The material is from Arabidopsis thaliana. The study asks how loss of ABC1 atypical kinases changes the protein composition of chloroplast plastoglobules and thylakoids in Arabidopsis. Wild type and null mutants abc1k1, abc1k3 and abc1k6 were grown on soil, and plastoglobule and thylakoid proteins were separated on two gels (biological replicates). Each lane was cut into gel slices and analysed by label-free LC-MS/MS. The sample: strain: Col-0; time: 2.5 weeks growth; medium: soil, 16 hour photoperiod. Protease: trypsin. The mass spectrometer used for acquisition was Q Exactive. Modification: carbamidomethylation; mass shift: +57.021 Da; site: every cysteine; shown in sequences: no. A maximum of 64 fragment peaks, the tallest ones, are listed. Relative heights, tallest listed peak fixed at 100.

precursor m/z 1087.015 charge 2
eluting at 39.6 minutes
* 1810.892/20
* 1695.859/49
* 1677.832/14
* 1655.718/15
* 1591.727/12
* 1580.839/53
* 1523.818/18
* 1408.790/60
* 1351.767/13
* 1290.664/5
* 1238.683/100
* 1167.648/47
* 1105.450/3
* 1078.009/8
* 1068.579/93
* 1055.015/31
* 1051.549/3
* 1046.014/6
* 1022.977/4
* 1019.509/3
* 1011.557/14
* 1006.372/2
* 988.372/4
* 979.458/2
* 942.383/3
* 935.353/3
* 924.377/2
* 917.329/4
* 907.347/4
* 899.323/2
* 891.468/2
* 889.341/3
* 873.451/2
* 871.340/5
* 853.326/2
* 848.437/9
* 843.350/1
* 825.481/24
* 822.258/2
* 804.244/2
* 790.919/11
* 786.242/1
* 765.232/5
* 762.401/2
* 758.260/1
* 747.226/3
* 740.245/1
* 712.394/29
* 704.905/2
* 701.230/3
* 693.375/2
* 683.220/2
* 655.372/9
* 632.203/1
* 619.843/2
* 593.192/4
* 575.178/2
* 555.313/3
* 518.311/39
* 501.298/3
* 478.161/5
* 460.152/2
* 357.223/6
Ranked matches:
- AGSM[+15.9949]DN[+0.9840]GDGIAVGWLGHPVFR (99%)
Mods: oxidation on M4 and deamidation on N6 | Theoretical neutral mass: 2172.0058 Da | Precursor neutral mass: 2172.015 Da
What each peak is: 518.311 y(4), 655.372 y(5), 712.394 y(6), 825.481 y(7), 1011.557 y(8), 1068.579 y(9), 1167.648 y(10), 1238.683 y(11), 619.843 y(11)^2+, 1351.767 y(12), 1408.790 y(13), 704.905 y(13)^2+, 1523.818 y(14), 762.401 y(14)^2+, 1580.839 y(15), 790.919 y(15)^2+, 1695.859 y(16), 848.437 y(16)^2+, 1810.892 y(17), 979.458 y(18)^2+, 1022.977 y(19)^2+, 478.161 b(5), 593.192 b(6), 765.232 b(8), 822.258 b(9), 935.353 b(10), 1006.372 b(11), 1105.450 b(12), 1655.718 b(17), 1051.549 y(9)-NH3, 1677.832 y(16)-H2O, 460.152 b(5)-H2O, 575.178 b(6)-H2O, 632.203 b(7)-H2O, 747.226 b(8)-H2O, 758.260 b(9)-CH4SO, 804.244 b(9)-H2O, 917.329 b(10)-H2O, 942.383 b(11)-CH4SO, 988.372 b(11)-H2O, 1591.727 b(17)-CH4SO, 907.347 a(10), 1055.015 precursor-CH4SO^2+, 1078.009 precursor-H2O^2+